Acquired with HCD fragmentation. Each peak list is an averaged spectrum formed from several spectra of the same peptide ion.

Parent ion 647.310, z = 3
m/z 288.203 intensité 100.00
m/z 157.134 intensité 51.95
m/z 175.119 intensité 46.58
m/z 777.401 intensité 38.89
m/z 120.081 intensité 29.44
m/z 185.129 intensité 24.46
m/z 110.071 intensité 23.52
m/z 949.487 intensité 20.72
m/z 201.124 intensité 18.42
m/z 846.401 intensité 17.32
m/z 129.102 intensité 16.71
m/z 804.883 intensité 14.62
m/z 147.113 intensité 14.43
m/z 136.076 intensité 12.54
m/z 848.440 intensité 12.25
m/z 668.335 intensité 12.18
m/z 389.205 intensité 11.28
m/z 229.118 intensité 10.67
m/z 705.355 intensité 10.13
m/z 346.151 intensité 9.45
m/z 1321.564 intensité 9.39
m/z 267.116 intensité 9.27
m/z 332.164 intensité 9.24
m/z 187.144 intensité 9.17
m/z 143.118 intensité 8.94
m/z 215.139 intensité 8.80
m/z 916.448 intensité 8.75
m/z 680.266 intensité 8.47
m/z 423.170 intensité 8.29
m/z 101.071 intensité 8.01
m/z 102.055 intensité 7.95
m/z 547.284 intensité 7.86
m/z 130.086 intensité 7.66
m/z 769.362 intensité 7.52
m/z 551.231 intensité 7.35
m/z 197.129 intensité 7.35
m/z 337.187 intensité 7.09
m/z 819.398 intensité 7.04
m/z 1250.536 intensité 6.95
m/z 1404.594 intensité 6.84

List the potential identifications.
AIM[Oxidation]ASDLGLNPNSAGSDIR with a sodium ion in place of a proton (+21.982 Da); the site is not settled, probability 99%

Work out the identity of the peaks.
  157.134 a2
  175.119 y1
  185.129 b2
  201.124 int(DI-CO)
  229.118 int(DI)
  288.203 y2
  332.164 b3
  547.284 y5
  705.355 y7
  769.362 y15++
  804.883 y16++
  819.398 y8
  916.448 y9

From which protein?
Ribosome-recycling factor (frr, P0A805), residues 81 to 99.

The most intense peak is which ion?
m/z 288.203 is identified as y2, representing the last 2 residues (IR), charge 1+.

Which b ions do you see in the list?
b2 and b3.